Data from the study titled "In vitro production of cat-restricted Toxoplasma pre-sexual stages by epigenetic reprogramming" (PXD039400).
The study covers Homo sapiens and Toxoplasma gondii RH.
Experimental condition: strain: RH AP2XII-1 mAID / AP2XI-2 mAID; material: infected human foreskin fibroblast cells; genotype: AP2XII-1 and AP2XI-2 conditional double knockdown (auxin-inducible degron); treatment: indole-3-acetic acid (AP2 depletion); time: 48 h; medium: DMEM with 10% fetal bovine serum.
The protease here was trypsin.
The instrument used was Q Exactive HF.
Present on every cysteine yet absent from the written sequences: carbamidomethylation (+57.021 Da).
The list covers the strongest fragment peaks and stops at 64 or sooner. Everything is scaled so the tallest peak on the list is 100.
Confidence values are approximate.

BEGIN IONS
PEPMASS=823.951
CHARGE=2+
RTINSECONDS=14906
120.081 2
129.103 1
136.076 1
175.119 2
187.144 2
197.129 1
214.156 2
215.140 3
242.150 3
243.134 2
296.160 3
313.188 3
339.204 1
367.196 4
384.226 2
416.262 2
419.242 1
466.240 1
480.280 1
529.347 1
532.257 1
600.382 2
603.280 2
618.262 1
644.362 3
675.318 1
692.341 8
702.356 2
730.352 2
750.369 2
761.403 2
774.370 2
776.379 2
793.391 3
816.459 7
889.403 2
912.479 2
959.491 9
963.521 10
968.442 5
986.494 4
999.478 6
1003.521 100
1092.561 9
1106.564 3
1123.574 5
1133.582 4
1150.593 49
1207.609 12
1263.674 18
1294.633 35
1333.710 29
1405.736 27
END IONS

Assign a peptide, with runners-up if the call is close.
* QLAALFPLTPEFSGR | 0.99

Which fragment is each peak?
120.081: F immonium, 175.119: y(1), 187.144: int. LT-CO, 197.129: int. LT-H2O, 214.156: a(2), 215.140: int. LT, 242.150: b(2), 296.160: b(3)-NH3, 313.188: b(3), 367.196: b(4)-NH3, 384.226: b(4), 466.240: y(4), 480.280: b(5)-NH3, 675.318: y(6)-NH3, 692.341: y(6), 793.391: y(7), 986.494: y(9)-NH3, 1003.521: y(9), 1150.593: y(10), 1263.674: y(11), 1405.736: y(13)